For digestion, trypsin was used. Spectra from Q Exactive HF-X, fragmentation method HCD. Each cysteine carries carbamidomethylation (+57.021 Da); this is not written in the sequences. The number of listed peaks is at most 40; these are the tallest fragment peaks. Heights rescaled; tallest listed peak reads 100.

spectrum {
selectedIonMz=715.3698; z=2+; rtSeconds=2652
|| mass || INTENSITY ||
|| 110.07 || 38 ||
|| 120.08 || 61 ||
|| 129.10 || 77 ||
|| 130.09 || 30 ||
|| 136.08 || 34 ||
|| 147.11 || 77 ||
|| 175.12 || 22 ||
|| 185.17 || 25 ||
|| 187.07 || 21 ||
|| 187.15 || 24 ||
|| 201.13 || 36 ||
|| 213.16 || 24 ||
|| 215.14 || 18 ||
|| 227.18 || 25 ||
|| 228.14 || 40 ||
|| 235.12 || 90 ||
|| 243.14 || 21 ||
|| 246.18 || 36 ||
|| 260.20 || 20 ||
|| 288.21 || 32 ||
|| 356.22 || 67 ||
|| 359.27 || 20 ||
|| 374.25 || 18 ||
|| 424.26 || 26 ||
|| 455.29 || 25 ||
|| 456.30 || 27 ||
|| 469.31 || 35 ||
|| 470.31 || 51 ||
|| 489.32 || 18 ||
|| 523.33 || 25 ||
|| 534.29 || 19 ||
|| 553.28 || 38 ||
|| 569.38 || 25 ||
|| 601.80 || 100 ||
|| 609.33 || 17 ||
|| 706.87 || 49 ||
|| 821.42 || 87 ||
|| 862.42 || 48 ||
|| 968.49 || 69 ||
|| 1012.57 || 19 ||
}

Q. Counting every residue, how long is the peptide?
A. The peptide is 12 residues long.

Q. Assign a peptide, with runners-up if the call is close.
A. LNPHFPEGDYLK
Confidence: 99%

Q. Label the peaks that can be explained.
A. imm H 110.07 | imm F 120.08 | y1-H2O 129.10 | y1-NH3 130.09 | imm Y 136.08 | y1 147.11 | b2 228.14 | y2 260.20 | y9²⁺ 553.28 | y10²⁺ 601.80 | b5 609.33 | y7 821.42 | y8 968.49